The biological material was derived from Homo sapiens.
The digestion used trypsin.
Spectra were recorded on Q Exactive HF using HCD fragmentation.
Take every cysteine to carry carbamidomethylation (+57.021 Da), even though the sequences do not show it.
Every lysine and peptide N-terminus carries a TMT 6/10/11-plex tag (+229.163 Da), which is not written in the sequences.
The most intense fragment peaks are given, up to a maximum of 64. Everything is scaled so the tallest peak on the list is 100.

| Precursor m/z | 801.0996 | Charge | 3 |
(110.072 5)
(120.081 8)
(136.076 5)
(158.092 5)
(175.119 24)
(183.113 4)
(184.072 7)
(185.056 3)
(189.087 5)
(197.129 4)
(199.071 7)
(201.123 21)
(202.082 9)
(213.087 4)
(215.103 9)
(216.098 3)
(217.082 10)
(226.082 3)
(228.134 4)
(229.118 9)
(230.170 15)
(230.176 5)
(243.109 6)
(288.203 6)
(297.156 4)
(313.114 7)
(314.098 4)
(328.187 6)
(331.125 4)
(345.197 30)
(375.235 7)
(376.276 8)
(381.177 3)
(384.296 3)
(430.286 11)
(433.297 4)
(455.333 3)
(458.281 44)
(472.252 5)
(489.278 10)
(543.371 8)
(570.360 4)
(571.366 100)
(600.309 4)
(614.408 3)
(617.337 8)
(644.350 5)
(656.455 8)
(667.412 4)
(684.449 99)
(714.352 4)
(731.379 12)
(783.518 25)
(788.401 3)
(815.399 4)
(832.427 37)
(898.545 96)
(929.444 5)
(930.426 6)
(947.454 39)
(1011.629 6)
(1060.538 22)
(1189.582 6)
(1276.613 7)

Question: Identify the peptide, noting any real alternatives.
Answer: DILLVDLNSEIDTNQNSLR
Chance of being right: 0.99

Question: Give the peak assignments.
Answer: y1-NH3 158.09, y1 175.12, int. SL-H2O 183.11, int. NS-H2O 184.07, int. SE-CO 189.09, int. SE-H2O 199.07, int. SL 201.12, int. NS 202.08, int. VD 215.10, int. TN 216.10, int. SE 217.08, int. LN 228.13, int. DL 229.12, intact tag 230.17, int. NQ 243.11, y2 288.20, int. NSE-H2O 313.11, int. LVD 328.19, int. NSE 331.13, b1 345.20, y3 375.24, a2 430.29, b2 458.28, y4-NH3 472.25, y4 489.28, a3 543.37, b3 571.37, y5-NH3 600.31, y5 617.34, a4 656.46, b4 684.45, y6-NH3 714.35, y6 731.38, b5 783.52, y7-NH3 815.40, y7 832.43, b6 898.55, y8-H2O 929.44, y8-NH3 930.43, y8 947.45, b7 1011.63, y9 1060.54, y10 1189.58, y11 1276.61

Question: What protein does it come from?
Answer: Disabled homolog 2 (DAB2, P98082), residues 233 to 251.

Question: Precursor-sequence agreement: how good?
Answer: The expected m/z is 801.0973, making the error +2.9 ppm.

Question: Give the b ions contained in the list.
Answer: b1, b2, b3, b4, b5, b6 and b7.